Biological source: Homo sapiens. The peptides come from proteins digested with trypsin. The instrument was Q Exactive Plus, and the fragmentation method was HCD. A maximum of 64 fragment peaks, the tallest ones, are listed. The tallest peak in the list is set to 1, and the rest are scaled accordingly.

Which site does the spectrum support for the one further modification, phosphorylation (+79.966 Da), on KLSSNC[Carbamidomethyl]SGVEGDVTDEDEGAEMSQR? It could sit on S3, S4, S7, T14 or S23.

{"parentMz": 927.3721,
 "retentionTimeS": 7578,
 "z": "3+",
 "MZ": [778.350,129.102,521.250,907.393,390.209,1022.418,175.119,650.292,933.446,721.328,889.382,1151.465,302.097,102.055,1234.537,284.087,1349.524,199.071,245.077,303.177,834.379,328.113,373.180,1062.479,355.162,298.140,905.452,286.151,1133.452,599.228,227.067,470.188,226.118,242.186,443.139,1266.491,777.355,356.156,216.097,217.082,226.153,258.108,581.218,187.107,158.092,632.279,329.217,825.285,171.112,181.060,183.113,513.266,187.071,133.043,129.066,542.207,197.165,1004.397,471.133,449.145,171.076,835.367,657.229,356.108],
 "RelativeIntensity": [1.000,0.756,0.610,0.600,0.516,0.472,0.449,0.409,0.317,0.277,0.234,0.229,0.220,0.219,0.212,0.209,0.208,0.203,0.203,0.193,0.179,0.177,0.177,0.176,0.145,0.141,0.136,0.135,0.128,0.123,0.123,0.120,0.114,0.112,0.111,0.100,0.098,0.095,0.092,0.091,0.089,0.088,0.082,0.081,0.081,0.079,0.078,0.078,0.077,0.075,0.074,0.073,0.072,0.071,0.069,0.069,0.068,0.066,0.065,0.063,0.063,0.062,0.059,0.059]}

The modification must be on T14, not on S7, to fit b8 at 834.379, b9 at 933.446 and b12 at 1234.537. On the basis of y4 at 521.250, y7 at 778.350 and y8 at 907.393, the site that fits is T14, not S23. Modification at T14 explains b8 at 834.379, b9 at 933.446 and b12 at 1234.537; modification at S4 does not. The answer is T14, corresponding to KLSSNC[Carbamidomethyl]SGVEGDVT[Phospho]DEDEGAEMSQR.

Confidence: secure
Peak labels: 175.119: y1, 303.177: y2, 390.209: y3, 521.250: y4, 650.292: y5, 721.328: y6, 778.350: y7, 907.393: y8, 1022.418: y9, 1151.465: y10, 1266.491: y11, 242.186: b2, 329.217: b3, 777.355: b7, 834.379: b8, 933.446: b9, 1062.479: b10, 1234.537: b12, 158.092: y1-17, 286.151: y2-17, 373.180: y3-17, 632.279: y5-18, 889.382: y8-18, 1133.452: y10-18, 1349.524: y12-98, 513.266: b5-17, 905.452: a9, 129.066: internal GA, 187.071: internal EG, 216.097: internal SQ, 217.082: internal DE-28, 227.067: internal DE-18, 245.077: internal DE, 258.108: internal EGA, 284.087: internal EGD-18, 302.097: internal EGD, 449.145: internal SSNC[Carbamidomethyl], 102.055: imm(E), 133.043: imm(C(cam))